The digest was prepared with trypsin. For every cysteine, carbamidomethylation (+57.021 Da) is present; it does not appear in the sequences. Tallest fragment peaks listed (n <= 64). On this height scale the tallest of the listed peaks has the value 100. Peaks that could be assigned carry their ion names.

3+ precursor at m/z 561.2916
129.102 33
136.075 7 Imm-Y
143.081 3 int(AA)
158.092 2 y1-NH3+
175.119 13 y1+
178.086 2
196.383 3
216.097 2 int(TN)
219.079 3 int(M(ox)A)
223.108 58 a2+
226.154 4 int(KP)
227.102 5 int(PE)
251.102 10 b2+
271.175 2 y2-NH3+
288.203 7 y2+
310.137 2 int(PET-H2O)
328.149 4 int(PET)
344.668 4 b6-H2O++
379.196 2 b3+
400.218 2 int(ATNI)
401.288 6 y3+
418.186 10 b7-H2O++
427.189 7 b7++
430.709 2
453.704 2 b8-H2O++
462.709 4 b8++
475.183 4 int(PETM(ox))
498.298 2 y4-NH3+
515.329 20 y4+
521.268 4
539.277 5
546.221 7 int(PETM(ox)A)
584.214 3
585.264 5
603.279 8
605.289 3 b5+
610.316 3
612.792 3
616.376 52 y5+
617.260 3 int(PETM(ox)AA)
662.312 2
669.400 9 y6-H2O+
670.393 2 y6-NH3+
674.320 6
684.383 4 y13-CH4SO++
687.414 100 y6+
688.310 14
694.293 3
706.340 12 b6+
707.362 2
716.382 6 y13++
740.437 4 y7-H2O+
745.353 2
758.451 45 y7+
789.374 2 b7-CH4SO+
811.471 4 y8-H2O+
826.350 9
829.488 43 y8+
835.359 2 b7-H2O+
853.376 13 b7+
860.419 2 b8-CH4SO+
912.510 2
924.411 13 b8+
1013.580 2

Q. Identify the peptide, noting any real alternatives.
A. SYKPETM(ox)AAATNILR (very strong, 99%)

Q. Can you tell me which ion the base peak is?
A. m/z 687.414 is identified as y6+, representing the last 6 residues (ATNILR), charge 1+.

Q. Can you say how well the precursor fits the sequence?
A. Error in ppm: +1.5 (calculated m/z 561.2908).

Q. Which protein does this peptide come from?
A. U-box domain-containing protein (SMACR_04077, A0A8S8ZK50), residues 948 to 962.

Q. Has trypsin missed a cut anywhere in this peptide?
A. Zero missed sites.